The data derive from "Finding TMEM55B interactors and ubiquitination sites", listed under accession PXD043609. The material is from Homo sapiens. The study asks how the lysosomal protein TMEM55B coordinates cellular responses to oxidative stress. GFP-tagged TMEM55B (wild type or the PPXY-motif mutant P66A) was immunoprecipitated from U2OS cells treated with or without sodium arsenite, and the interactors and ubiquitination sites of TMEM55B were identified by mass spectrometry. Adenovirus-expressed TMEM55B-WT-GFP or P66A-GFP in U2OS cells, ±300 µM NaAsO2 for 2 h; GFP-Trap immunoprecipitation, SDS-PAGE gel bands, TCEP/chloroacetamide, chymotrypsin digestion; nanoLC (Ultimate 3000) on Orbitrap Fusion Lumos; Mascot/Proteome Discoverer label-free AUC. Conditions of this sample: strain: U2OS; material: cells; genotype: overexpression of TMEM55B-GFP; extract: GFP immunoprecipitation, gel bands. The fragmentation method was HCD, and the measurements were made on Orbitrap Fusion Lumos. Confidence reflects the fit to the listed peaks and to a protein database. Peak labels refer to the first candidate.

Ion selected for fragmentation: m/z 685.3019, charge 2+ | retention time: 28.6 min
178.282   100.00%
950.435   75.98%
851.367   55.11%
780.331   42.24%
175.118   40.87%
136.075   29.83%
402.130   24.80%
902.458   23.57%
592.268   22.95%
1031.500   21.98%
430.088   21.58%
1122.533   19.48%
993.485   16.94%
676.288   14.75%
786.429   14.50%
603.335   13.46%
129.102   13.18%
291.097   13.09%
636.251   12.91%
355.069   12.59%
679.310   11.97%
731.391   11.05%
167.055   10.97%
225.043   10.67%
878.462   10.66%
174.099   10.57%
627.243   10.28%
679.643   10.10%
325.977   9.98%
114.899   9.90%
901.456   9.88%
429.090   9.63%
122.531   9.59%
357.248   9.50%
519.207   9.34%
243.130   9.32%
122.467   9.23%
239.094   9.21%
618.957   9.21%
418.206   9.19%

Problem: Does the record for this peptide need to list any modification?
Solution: Yes. Mods: carbamidomethylation on C2.

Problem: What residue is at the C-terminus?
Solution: Arginine, symbol R.

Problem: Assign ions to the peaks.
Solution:
* 175.118 = y1+
* 603.335 = y4+
* 676.288 = parent-H2O++
* 731.391 = y5+
* 878.462 = y6+
* 993.485 = y7+
* 1122.533 = y8+

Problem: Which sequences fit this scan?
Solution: SC(cam)EDFQNWKR
Probability: 0.99
Also possible: none found

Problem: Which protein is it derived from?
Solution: E3 ubiquitin-protein ligase RNF31 (RNF31, Q96EP0), residues 840 to 849.

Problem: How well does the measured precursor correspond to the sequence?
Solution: Calc. m/z 685.3013, error +0.8 ppm.

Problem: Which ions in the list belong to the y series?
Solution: y1, y4, y5, y6, y7 and y8.